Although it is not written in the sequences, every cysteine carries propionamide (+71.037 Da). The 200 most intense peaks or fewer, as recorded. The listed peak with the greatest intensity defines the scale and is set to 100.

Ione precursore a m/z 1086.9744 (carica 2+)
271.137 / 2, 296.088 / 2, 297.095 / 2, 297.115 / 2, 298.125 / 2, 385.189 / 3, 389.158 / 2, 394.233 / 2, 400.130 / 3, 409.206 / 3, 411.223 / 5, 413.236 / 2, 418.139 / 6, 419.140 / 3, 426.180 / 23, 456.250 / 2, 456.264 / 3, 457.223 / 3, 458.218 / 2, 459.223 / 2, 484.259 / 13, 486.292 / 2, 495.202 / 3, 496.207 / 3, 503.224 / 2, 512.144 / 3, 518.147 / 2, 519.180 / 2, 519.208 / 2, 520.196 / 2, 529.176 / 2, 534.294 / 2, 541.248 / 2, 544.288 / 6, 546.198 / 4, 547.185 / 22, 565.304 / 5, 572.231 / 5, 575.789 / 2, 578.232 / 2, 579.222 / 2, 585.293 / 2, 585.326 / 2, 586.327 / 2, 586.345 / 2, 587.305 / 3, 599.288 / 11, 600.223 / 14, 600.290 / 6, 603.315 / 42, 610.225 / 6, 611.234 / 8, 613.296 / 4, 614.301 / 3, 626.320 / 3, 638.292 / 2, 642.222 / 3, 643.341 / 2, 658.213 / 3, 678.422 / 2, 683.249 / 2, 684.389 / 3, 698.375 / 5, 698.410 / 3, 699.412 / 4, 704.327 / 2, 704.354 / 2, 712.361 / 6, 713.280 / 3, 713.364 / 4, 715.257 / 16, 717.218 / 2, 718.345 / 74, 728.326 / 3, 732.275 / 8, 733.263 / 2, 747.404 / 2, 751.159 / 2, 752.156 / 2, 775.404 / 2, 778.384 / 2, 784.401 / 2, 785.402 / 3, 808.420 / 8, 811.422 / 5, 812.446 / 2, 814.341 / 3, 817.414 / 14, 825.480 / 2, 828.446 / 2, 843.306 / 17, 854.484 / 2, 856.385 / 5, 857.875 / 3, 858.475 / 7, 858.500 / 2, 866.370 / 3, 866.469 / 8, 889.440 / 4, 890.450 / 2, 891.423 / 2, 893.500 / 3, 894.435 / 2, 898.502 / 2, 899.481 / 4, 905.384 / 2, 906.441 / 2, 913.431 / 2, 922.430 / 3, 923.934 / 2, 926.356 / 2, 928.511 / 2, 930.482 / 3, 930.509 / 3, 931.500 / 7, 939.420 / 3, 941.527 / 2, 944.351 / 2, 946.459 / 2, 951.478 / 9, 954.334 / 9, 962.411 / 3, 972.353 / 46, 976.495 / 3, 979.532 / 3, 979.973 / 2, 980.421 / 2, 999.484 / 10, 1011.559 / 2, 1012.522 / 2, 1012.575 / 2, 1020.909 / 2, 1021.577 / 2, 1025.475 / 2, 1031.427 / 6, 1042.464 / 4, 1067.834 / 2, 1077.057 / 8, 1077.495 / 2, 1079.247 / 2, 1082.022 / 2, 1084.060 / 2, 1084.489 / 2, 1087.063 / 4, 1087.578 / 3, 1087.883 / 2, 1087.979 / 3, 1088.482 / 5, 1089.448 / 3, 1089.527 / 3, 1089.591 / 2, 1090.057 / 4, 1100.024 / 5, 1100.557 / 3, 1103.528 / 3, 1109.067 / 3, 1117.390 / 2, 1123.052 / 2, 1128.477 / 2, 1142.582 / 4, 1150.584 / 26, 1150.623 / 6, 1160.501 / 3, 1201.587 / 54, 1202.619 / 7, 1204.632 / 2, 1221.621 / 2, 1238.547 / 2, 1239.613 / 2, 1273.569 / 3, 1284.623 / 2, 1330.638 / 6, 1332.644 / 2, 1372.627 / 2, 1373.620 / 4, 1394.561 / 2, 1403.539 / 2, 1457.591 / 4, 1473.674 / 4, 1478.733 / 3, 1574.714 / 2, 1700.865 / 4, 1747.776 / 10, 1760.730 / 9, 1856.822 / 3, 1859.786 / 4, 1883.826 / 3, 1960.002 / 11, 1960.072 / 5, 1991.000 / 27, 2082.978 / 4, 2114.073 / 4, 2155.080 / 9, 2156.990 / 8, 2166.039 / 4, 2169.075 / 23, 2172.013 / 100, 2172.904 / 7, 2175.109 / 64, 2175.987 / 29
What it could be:
1. (-17.03)-QWQCDQEPCLVDPDMIK, probability 99%
Modifications: cyclisation to pyroglutamate on the N-terminus
Monoisotopic mass: 2171.9326 Da
Share of listed intensity explained: 33%
Backbone bonds with an ion: 9 of 16
Source protein: Tubulointerstitial nephritis antigen-like (TINAGL1, Q9GZM7)
Location: 132-148
Taxon: Homo sapiens
Order not fixed by the main ion series: Q1-Q3, P8-C9, P13-K17
Assigned peaks: 385.19 int(PCL); 418.14 int(QCD); 419.14 int(QCD) M+1; 426.18 b3; 484.26 int(PCLV); 546.20 int(QCDQ); 547.19 int(CDQE); 572.23 a4; 599.29 int(PCLVD); 600.22 b4; 600.29 int(PCLVD) M+1; 603.32 y5; 715.26 b5; 718.35 y6; 817.41 y7; 843.31 b6; 930.51 y8; 954.33 b7-H2O; 972.35 b7; 1201.59 y10; 1330.64 y11; 1747.78 y14

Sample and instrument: Species of origin: Homo sapiens. The sample: material: cerebral cortex; clinical group: Alzheimer disease; extract: sarkosyl-insoluble fraction. Digestion was done with trypsin. The instrument used was timsTOF Pro.